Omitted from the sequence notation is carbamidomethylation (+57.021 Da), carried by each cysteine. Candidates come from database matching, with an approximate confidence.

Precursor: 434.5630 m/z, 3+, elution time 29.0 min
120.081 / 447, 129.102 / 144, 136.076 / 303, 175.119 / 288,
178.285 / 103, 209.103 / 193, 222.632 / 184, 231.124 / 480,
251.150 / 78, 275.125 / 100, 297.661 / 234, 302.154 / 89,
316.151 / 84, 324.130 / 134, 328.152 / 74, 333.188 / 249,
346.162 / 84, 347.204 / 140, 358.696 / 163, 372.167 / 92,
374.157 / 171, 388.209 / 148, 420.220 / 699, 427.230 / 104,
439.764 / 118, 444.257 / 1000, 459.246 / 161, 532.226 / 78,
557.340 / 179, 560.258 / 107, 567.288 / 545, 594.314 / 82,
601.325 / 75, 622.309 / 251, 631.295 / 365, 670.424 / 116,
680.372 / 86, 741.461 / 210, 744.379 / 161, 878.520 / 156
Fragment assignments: 175.119 = y1, 333.188 = y3, 420.220 = y4, 567.288 = y5, 680.372 = y6, 251.150 = b2, 388.209 = b3, 459.246 = b4, 622.309 = b5, 594.314 = a5, 346.162 = internal-HHA, 372.167 = internal-HAY, 120.081 = F immonium, 136.076 = Y immonium
Assignment: IHHAYLFSGTR, 99%
Modifications: none
Formula: C60H88N18O15
Precursor error: -0.4 ppm
Intensity explained: 41%
Bond coverage: 8 of 10
Protein match: DNA polymerase III subunit tau (dnaX, P06710)
Likely also present: VDAHHAIIPTAR (3+, m/z 434.24): 347.204 = y3, 444.257 = y4, 557.340 = y5, 560.258 = b5, 631.295 = b6, 670.424 = y6, 741.461 = y7, 744.379 = b7, 878.520 = y8

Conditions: The analysed material came from Escherichia coli. The study develops and validates false-discovery-rate estimation for protein-protein interactions identified by crosslinking mass spectrometry in E. coli. In this dataset, complexes affinity-purified from E. coli K12 strains with endogenously SPA-tagged RpoB, NusG or YacL were crosslinked with the photoactivatable crosslinker sulfo-SDA. Crosslinked peptides were separated by size exclusion and acquired per fraction in duplicate injections to map the binding site of YacL on RNA polymerase. The sample: run type: fraction series; strain: K12; material: affinity pull-down eluate from cell lysate; genotype: SPA-tagged rpoB; treatment: anti-FLAG pull-down, bait RpoB; extract: sulfo-SDA crosslinked tryptic peptides, peptide size exclusion fraction; fraction: SEC fraction 11. Digest: trypsin. MS/MS acquired on Orbitrap Fusion Lumos.